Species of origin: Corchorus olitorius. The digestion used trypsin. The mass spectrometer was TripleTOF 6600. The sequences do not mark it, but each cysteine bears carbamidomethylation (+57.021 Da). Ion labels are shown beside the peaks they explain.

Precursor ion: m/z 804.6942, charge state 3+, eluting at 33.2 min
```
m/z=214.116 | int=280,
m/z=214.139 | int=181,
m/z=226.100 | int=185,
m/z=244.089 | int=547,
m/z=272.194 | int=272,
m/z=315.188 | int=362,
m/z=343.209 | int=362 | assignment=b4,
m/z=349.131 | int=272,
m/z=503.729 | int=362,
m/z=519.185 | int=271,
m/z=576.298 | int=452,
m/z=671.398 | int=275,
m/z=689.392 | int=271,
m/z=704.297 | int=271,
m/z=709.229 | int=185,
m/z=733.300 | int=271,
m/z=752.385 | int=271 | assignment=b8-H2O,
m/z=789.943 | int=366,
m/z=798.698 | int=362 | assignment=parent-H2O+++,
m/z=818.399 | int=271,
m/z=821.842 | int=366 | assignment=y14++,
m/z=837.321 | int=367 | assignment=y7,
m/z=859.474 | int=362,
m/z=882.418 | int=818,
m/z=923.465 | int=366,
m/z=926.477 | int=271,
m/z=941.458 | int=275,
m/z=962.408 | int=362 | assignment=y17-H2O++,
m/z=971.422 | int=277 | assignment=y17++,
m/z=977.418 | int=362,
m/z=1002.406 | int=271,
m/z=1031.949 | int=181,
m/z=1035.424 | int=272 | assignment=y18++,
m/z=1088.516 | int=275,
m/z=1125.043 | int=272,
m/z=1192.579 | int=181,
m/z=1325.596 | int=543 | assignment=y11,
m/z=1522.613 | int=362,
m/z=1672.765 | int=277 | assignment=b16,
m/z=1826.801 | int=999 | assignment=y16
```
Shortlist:
1. AGITQDPSGM[+15.9949]LSSWKPGTDCCK (strong)
Mods: oxidation on M10
Molecular formula: C99H158N28O36S3
Precursor mass error: +2.2 ppm
Intensity explained: 33%
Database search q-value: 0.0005
Protein's organism: Corchorus olitorius
Precursor neutral mass: 2411.061 Da
Order not shown by the fragments: A1-T4, P7-S8, G9-L11, S12-K15, G17-K22